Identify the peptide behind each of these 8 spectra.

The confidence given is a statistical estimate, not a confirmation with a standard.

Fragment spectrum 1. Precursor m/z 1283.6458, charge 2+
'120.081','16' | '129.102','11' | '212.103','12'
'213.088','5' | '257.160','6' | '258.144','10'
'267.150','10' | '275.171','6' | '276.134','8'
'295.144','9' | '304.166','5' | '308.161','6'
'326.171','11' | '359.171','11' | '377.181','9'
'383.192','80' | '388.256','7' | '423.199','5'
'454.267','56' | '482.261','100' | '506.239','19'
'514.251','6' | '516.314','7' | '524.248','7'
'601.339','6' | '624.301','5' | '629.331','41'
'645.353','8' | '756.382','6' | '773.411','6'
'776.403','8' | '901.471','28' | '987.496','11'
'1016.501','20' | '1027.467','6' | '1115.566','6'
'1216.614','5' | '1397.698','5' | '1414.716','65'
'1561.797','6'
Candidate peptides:
1. (-17.03)-QTIGVFFQTFPTTVDGAQEQIQK - 99%
Cleavages seen: 17 of 22
Protein: Condensin complex subunit 3 isoform X1 (LOC118274883, A0A9R0DT66)
Fragment annotation: immonium F 120.08; y1-18 129.10; b2 213.09; y2-18 257.16; y2-17 258.14; internal FF-28 267.15; y2 275.17; internal FQ 276.13; internal FF 295.14; internal GVF 304.17; b3-18 308.16; b3 326.17; internal FQT-18 359.17; internal FQT 377.18; b4 383.19; y3 388.26; a5 454.27; b5 482.26; internal PTTVD 514.25; y4 516.31; internal FFQT 524.25; a6 601.34; b6 629.33; y5 645.35; y6-17 756.38; y6 773.41; b7 776.40; y8 901.47; b9-18 987.50; y9 1016.50; y10 1115.57; y11 1216.61; y13-17 1397.70; y13 1414.72; y14 1561.80

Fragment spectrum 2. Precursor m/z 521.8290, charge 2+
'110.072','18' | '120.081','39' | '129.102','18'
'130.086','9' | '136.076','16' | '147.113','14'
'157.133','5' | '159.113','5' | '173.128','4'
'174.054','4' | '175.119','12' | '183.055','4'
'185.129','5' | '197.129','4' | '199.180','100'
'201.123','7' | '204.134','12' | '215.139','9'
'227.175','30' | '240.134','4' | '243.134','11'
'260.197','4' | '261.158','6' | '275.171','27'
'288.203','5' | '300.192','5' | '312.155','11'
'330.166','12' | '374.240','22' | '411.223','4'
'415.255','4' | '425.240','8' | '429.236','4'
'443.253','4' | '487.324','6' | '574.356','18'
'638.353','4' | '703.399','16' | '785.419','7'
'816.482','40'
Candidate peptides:
1. LILESIVAGK - 99%
Cleavages seen: 8 of 9
Protein: Peroxisomal membrane protein 11C-like (LOC118270002, A0A2H1WW01)
Fragment annotation: y1-18 129.10; y1-17 130.09; y1 147.11; internal SI-28 173.13; a2 199.18; internal SI 201.12; y2 204.13; internal LE-28 215.14; b2 227.18; internal LE 243.13; y3 275.17; internal SIV 300.19; internal LES-18 312.16; internal LES 330.17; y4 374.24; internal ESIV 429.24; internal ILES 443.25; y5 487.32; y6 574.36; y7 703.40; y8 816.48

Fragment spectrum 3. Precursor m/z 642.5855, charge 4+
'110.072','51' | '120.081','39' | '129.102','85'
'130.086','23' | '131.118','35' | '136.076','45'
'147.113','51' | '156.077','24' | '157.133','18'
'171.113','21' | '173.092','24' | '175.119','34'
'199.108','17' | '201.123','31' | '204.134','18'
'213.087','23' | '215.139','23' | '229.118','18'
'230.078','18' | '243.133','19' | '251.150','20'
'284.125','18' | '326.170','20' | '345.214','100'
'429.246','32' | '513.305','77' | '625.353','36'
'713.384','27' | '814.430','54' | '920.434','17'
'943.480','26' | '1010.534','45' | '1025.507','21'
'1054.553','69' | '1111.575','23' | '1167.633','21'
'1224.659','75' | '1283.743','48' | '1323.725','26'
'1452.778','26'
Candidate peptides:
1. RKPDVESLELGVEATETAEPAPTK - 90%
Cleavages seen: 11 of 23
Protein: Muscle M-line assembly protein unc-89 isoform X1 (LOC118270581, A0A9R0D6T7)
Fragment annotation: y1-18 129.10; y1-17 130.09; y1 147.11; internal LG 171.11; internal AT 173.09; internal PT 199.11; internal SL 201.12; internal PD 213.09; internal LE-28 215.14; internal VE 229.12; internal LE 243.13; y3 345.21; y5 513.31; y7 713.38; y8 814.43; y9 943.48; b9 1054.55; b10 1167.63; b11 1224.66; b12 1323.73; b13 1452.78

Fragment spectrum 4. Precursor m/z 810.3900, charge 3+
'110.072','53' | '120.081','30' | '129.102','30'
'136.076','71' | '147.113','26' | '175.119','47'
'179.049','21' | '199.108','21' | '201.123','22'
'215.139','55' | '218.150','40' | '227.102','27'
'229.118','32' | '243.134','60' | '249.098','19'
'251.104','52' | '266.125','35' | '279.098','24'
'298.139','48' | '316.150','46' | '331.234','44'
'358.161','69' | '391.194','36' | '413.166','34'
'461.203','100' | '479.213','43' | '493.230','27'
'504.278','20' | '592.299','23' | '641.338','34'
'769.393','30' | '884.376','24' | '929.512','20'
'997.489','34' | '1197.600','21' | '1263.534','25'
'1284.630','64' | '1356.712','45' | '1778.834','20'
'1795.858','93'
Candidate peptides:
1. LEDYLPEGEVSSNNIQHISER - 99%
Cleavages seen: 10 of 20
Protein: Cyclin-Y-like protein 1 (LOC118273239, A0A2H1VYC9)
Fragment annotation: immonium H 110.07; immonium Y 136.08; y1 175.12; internal PE-28 199.11; internal IS 201.12; a2 215.14; internal PE 227.10; internal EV 229.12; b2 243.13; internal DY-28 251.10; internal QH 266.13; internal DY 279.10; internal EVS-18 298.14; internal EVS 316.15; b3 358.16; y3 391.19; internal PEGE 413.17; y4 504.28; y5 641.34; y6 769.39; y10 1197.60; y11 1284.63; y16-17 1778.83; y16 1795.86

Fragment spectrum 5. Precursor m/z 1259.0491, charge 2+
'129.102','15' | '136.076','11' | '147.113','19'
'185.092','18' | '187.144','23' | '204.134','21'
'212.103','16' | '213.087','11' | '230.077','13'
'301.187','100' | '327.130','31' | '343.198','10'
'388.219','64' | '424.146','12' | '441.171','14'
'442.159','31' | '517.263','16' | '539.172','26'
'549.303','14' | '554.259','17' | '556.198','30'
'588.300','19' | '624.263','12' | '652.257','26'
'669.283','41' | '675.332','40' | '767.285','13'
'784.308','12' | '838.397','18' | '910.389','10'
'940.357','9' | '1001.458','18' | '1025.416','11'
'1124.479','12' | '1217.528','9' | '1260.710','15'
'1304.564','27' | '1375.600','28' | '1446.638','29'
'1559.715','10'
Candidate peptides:
1. DPNDNLDSSLAASTDYYSAESPGK - 99%
Cleavages seen: 20 of 23
Protein: Charged multivesicular body protein 7 (LOC118278716, A0A9R0E5S3)
Fragment annotation: y1-18 129.10; immonium Y 136.08; y1 147.11; a2 185.09; y2 204.13; internal PN 212.10; b2 213.09; internal ND 230.08; y3 301.19; b3 327.13; internal SLAA 343.20; y4 388.22; b4-18 424.15; internal PNDN 441.17; b4 442.16; y5 517.26; b5-17 539.17; internal PNDNL 554.26; b5 556.20; y6 588.30; b6-17 652.26; b6 669.28; y7 675.33; b7-17 767.29; b7 784.31; y8 838.40; b9-18 940.36; y9 1001.46; b11-18 1124.48; y11 1217.53; y12 1304.56; y13 1375.60; y14 1446.64; y15 1559.72

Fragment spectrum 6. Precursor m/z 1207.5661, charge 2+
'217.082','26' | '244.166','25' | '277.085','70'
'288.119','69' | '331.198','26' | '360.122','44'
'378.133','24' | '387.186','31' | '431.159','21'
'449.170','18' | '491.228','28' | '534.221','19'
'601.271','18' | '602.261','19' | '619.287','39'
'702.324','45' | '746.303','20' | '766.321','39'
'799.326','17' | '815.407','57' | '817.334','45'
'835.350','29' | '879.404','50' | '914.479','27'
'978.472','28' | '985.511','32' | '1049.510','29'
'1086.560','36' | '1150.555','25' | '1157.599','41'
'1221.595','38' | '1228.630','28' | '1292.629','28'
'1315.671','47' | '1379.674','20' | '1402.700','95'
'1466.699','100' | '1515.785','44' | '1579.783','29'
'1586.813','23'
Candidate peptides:
1. TDAVM(+15.99)ETAISSAATAVLM(+15.99)QC(+57.02)SPK - 99%
Cleavages seen: 18 of 22
Fragment annotation: b2 217.08; y2 244.17; internal M(+15.99)E 277.09; b3 288.12; y3 331.20; internal M(+15.99)ET-18 360.12; internal M(+15.99)ET 378.13; b4 387.19; internal M(+15.99)ETA 449.17; y4 491.23; b5 534.22; y5-18 601.27; y5-17 602.26; y5 619.29; y6-64 702.32; b7-18 746.30; y6 766.32; y7-64 815.41; b8-18 817.33; b8 835.35; y7 879.40; y8-64 914.48; y8 978.47; y9-64 985.51; y9 1049.51; y10-64 1086.56; y10 1150.56; y11-64 1157.60; y11 1221.60; y12-64 1228.63; y12 1292.63; y13-64 1315.67; y13 1379.67; y14-64 1402.70; y14 1466.70; y15-64 1515.79; y15 1579.78; y16-64 1586.81

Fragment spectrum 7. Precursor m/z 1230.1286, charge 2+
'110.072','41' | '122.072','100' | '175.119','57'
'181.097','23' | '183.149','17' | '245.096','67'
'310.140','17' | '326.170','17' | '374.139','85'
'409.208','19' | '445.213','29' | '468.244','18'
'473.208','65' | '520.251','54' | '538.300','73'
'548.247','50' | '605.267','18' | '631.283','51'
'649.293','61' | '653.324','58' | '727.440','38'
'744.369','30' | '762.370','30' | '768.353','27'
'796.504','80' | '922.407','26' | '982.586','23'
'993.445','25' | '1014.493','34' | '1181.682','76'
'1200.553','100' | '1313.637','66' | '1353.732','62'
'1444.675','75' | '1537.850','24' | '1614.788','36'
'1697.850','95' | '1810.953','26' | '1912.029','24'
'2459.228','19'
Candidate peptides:
1. (-17.03)-QIEGHTIC(+57.02)ALGDGAAWPIQGLIR - 90%
Cleavages seen: 10 of 22
Fragment annotation: immonium H 110.07; y1 175.12; a3 326.17; a5 520.25; b5 548.25; b6-18 631.28; b6 649.29; b7-18 744.37; b7 762.37; y7 796.50; b8 922.41; y8 982.59; b9 993.45; y11 1181.68; y13 1353.73; y15 1537.85; y17 1810.95; y18 1912.03

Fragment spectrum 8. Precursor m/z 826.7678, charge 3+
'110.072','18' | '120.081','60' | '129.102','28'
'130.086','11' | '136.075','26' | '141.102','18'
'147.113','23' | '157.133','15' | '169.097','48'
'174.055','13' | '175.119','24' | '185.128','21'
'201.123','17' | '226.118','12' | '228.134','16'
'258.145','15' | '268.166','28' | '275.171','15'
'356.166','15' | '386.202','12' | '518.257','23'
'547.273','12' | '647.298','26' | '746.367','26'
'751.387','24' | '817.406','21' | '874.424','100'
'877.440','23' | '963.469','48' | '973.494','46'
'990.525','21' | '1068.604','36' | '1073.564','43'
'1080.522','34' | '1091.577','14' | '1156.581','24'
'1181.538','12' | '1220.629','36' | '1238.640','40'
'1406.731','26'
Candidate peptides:
1. LAEDTPHLITFPAVVGAVENEQK - 99%
Cleavages seen: 14 of 22
Fragment annotation: immonium H 110.07; immonium F 120.08; y1-18 129.10; y1-17 130.09; internal PA-28 141.10; y1 147.11; a2 157.13; internal PA 169.10; b2 185.13; internal VGA 228.13; y2-17 258.15; internal PAV 268.17; y2 275.17; y3-18 386.20; y4 518.26; y5 647.30; y6 746.37; y7 817.41; y8 874.42; b8 877.44; y9 973.49; b9 990.53; b10-18 1073.56; b10 1091.58; b11-18 1220.63; b11 1238.64; b13 1406.73

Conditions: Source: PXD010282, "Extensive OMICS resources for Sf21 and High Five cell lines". Species in the dataset: Spodoptera frugiperda and Trichoplusia ni. The digesting enzyme was trypsin. Fragments with a clear isotope pattern were recalculated as singly charged ions.